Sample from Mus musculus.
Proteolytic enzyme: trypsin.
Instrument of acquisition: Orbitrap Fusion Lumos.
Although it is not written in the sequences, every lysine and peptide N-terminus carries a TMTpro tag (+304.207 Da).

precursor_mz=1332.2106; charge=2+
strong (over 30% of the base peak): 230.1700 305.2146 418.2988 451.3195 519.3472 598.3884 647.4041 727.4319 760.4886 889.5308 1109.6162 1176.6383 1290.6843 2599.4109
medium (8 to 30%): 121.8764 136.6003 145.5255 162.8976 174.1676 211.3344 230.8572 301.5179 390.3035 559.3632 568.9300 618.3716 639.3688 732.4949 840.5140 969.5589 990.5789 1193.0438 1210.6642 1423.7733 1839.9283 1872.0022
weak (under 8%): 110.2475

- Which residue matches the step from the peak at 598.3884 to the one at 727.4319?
  The gap is 129.0435, which matches glutamate (E), residue mass 129.0426.

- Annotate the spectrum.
  y1 +K at 451.3195, y2 +F at 598.3884, y3 +E at 727.4319, y4 +L at 840.5140, y5 +E at 969.5589, b1 +L at 418.2988, b2 +T at 519.3472, b3 +Q at 647.4041, b4 +I at 760.4886, b5 +E at 889.5308, b6 +T at 990.5789, b8 +GE at 1176.6383, b9 +N at 1290.6843, y7-CH4SO at 1109.6162, y8-CH4SO at 1210.6642, y10-CH4SO at 1423.7733, y14-CH4SO at 1839.9283, a1 at 390.3035, a4 at 732.4949, tag ion at 305.2146

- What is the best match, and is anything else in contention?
  LTQIETGENVTGM(+15.99)ELEFK [99%]

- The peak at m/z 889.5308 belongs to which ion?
  What appears at m/z 889.5308 is b5, namely the first 5 residues (LTQIE), charge 1+.

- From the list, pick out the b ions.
  b1, b2, b3, b4, b5, b6, b8 and b9.